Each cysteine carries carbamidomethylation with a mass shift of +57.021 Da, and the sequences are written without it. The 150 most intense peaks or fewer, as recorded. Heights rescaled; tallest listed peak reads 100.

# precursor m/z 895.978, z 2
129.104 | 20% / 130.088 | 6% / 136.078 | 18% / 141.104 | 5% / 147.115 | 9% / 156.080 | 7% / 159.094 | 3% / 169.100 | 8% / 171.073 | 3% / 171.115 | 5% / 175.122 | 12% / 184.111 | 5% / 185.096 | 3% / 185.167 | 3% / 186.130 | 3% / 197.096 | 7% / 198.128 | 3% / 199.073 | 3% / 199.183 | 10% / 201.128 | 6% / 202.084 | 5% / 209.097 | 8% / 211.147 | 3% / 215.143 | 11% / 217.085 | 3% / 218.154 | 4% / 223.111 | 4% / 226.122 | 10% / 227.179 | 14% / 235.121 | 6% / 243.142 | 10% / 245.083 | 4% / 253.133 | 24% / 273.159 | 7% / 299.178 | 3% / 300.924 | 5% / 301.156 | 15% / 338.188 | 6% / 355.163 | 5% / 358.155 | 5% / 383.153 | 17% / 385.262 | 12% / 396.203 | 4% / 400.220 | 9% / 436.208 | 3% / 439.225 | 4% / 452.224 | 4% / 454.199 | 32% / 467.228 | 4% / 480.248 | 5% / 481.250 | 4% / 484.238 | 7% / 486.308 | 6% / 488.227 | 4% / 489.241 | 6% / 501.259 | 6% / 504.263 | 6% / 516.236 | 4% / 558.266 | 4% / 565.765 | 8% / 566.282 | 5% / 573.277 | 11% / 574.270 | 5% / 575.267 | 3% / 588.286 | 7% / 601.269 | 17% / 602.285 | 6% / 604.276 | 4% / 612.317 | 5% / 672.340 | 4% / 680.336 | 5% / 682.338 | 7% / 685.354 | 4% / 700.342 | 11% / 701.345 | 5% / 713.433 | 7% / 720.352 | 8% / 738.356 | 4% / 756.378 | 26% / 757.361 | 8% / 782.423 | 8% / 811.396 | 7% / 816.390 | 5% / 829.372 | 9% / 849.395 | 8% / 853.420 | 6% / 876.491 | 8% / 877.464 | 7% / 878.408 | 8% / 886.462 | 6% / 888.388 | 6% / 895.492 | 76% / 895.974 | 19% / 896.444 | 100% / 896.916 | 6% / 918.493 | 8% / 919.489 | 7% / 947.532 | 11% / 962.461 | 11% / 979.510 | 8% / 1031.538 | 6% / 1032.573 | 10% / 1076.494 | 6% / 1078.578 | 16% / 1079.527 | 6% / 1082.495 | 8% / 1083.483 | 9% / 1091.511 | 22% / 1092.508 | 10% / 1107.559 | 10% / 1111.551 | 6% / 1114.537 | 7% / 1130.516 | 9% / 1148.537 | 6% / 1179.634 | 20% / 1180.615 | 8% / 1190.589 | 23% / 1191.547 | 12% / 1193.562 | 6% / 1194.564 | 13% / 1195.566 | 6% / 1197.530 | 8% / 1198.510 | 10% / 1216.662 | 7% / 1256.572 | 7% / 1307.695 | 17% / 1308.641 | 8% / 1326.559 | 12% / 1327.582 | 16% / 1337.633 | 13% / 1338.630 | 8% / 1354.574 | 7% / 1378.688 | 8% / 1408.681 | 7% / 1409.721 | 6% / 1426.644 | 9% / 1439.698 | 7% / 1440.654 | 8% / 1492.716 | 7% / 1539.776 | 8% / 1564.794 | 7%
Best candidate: LGQNAQTMAYNITPLR
Posterior probability: 0.99
Mods: none | Molecular formula: C77H127N23O24S | Theoretical neutral mass: 1789.9145 Da | Matched intensity: 13% | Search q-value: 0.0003 | Taxon: Homo sapiens | Precursor neutral mass: 1789.941 Da | Peptide ends: one end was not made by the enzyme | Stretches of unproven order: L1-G2, N11-I12, P14-L15
Peak assignments: 175.12: y1, 385.26: y3, 486.31: y4, 713.43: y6, 876.49: y7, 947.53: y8, 1078.58: y9, 1179.63: y10, 1307.70: y11, 1378.69: y12, 171.12: b2, 299.18: b3, 612.32: b6, 467.23: b5-NH3, 895.97: parent^2, 136.08: immonium Y

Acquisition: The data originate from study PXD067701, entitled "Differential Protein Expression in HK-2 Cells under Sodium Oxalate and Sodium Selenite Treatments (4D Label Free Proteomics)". In terms of species, the sample is from Homo sapiens. Sample conditions: strain: HK-2; material: cells; treatment: sodium oxalate. Cleavage enzyme: trypsin. Acquisition: HCD on Q Exactive.